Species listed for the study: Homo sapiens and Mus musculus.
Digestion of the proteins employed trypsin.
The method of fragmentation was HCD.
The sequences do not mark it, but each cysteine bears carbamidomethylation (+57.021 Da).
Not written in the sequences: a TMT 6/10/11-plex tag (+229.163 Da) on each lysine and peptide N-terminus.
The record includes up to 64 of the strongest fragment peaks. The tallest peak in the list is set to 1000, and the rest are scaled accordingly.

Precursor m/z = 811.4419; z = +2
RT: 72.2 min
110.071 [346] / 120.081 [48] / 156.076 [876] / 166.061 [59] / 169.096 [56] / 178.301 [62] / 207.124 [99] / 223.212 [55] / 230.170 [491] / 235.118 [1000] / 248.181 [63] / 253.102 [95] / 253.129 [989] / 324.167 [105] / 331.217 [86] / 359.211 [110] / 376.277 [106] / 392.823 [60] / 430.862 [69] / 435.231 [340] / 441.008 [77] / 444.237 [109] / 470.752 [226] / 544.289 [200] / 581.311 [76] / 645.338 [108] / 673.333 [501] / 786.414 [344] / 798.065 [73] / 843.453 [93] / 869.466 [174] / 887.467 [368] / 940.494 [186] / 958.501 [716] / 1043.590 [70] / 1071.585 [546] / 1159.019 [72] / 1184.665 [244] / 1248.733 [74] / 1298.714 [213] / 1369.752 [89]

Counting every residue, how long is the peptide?
Residue count: 13.

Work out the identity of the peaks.
110.07 = imm H; 156.08 = y1+; 169.10 = int(AP); 230.17 = cleaved tag; 235.12 = y2-H2O+; 253.13 = y2+; 324.17 = y3+; 331.22 = a1+; 359.21 = b1+; 544.29 = b3+; 645.34 = a4+; 673.33 = b4+; 786.41 = b5+; 869.47 = b6-H2O+; 887.47 = b6+; 940.49 = b7-H2O+; 958.50 = b7+; 1043.59 = a8+; 1071.59 = b8+; 1184.67 = b9+; 1298.71 = b10+; 1369.75 = b11+

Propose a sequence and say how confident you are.
EGQELTALLNAPH (confidence 99%)

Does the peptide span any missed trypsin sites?
There are none.

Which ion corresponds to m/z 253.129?
Ion: y2+. m/z: 253.129. Corresponds to the last 2 residues (PH), charge 1+.

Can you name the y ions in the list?
y1, y2 and y3.